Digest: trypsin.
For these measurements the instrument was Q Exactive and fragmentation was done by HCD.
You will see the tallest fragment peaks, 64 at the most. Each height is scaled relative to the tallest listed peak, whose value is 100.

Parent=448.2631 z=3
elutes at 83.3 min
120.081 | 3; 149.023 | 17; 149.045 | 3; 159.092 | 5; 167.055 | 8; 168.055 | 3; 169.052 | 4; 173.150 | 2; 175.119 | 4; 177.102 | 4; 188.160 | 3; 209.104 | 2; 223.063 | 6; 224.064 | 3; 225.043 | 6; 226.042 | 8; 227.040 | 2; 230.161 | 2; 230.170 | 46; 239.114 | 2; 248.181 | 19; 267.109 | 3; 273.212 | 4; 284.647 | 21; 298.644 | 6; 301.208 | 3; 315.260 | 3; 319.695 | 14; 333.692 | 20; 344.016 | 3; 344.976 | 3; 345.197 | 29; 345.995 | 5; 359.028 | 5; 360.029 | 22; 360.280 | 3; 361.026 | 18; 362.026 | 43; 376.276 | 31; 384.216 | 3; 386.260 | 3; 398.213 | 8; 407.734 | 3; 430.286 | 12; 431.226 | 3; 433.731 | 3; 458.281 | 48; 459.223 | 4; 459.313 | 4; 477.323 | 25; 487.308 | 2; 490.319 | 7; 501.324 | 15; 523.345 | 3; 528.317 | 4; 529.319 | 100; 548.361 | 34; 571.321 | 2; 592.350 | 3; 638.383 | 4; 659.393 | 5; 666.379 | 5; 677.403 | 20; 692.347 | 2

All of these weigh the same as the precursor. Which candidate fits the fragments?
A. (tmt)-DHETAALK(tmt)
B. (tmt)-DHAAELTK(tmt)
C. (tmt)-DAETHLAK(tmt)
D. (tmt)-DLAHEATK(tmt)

Option D: (tmt)-DLAHEATK(tmt). The number of matched b and y ions is 2 for A, 4 for B, 2 for C and 12 for D.

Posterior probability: 99%
Fragment annotation:
- int(AH), 209.104
- y2-H2O^2, 230.161
- cleaved tag, 230.170
- int(HE-CO), 239.114
- int(HE), 267.109
- b4^2, 333.692
- b1, 345.197
- y1, 376.276
- b5^2, 398.213
- y5^2, 407.734
- a2, 430.286
- b6^2, 433.731
- b2, 458.281
- y2-H2O, 459.313
- y2, 477.323
- a3, 501.324
- b3, 529.319
- y3, 548.361
- a4, 638.383
- y4-H2O, 659.393
- b4, 666.379
- y4, 677.403